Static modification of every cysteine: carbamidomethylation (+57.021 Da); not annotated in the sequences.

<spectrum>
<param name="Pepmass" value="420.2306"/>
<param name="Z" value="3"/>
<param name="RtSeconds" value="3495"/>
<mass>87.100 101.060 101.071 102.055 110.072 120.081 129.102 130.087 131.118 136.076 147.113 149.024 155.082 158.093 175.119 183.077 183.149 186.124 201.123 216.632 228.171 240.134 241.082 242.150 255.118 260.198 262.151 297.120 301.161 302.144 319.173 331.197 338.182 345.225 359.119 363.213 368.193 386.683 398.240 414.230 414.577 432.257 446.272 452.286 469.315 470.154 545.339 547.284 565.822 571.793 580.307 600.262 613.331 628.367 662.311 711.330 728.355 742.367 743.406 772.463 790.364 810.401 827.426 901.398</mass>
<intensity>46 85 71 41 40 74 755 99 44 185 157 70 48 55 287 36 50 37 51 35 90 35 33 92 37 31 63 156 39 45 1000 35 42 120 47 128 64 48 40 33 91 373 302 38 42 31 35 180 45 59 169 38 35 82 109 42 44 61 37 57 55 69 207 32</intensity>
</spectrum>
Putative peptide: VKLQQDDIGSR
Match probability: 99%
Alternative assignments: none
Mods: none; Formula: C52H91N17O19; Theoretical neutral mass: 1257.6677 Da; Bonds covered: 9 of 10; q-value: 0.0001; Protein: Nucleolar protein 56 (NOP56, Q12460); Protein positions: 20-30; Organism: Saccharomyces cerevisiae; Observed mass: 1257.670 Da; Residues the ladder does not order: L3-Q4
Labelled peaks:
  319.173 y3
  432.257 y4
  175.119 y1
  827.426 b7
  547.284 y5
  580.307 y10++
  662.311 y6
  242.150 LQ internal
  228.171 b2
  101.071 imm(Q)
  810.401 b7-NH3
  262.151 y2
  571.793 y10-NH3++
  158.093 y1-NH3
  790.364 y7
  386.683 y7-H2O++
  359.119 QDD internal
  302.144 y3-NH3
  469.315 b4
  301.161 y3-H2O
  452.286 b4-NH3
  216.632 y4++
  414.230 precursor-H2O+++
  901.398 y8-NH3

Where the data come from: The sample comes from Saccharomyces cerevisiae. Conditions of this sample: treatment: anti-FLAG pull-down (bait Xrn1-FLAG); extract: SDS-PAGE in-gel tryptic digest. Protease used: trypsin. Fragmentation by HCD; spectra measured on Q Exactive.